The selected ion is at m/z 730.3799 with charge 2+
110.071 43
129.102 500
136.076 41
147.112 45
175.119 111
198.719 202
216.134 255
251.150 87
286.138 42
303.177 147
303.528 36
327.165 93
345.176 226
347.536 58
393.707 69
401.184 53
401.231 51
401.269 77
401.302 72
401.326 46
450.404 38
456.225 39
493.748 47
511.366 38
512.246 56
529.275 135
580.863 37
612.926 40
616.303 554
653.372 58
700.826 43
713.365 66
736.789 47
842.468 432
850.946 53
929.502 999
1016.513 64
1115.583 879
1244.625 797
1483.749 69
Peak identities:
  175.119 y1 +R
  303.177 y2 +Q
  529.275 y4 +PE
  616.303 y5 +S
  842.468 y7 +LI
  929.502 y8 +S
  1115.583 y9 +W
  1244.625 y10 +E
  216.134 b2 +SK
  345.176 b3 +E
  512.246 y4-17
  327.165 b3-18
  713.365 b6-18
Leading candidate: SKEWSLISPEQR (0.99)
Mods: none | Precursor mass error: -1.0 ppm | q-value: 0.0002 | Neutral mass: 1458.745 Da | Residues the ladder does not order: S1-K2, P9-E10

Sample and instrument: This one is from Schistosoma mansoni. Experimental condition: material: esophageal fragment of adult worm; time: adult, 45 days after mouse infection. Enzymatic digestion was performed using trypsin. Spectra were acquired on Q Exactive HF.